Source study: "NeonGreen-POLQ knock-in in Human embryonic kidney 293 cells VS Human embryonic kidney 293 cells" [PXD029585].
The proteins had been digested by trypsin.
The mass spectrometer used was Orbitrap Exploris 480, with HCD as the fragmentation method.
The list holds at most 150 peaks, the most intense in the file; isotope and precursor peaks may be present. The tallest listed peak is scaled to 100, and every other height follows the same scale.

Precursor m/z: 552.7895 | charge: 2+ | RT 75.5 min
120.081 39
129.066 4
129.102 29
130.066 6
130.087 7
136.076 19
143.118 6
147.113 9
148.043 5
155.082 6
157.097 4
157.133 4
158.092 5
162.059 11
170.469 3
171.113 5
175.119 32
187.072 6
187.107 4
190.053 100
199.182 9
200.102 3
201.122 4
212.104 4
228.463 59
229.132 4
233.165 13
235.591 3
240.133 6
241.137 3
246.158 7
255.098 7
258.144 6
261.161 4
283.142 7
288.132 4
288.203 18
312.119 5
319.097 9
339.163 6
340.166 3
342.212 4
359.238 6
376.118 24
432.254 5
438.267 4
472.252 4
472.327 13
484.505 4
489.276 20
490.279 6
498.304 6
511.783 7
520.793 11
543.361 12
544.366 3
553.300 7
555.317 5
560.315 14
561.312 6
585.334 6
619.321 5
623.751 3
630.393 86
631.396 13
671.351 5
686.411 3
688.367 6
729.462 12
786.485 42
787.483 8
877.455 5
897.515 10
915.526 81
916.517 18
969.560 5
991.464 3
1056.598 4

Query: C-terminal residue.
Arginine [R].

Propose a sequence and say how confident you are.
[Acetyl]-M[Oxidation]EGVSALLAR
Match probability: 99%

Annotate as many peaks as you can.
175.119 y1, 246.158 y2, 359.238 y3, 472.327 y4, 543.361 y5, 630.393 y6, 729.462 y7, 786.485 y8, 915.526 y9, 190.053 b1, 319.097 b2, 376.118 b3, 158.092 y1-NH3, 229.132 y2-NH3, 342.212 y3-NH3, 897.515 y9-H2O, 255.098 b2-CH4SO, 312.119 b3-CH4SO, 162.059 a1, 520.793 precursor-CH4SO++, 129.102 int(GV-CO), 157.097 int(GV), 187.072 int(EG), 187.107 int(VS), 240.133 int(VSA-H2O), 258.144 int(VSA), 544.366 y5 isotope, 631.396 y6 isotope, 787.483 y8 isotope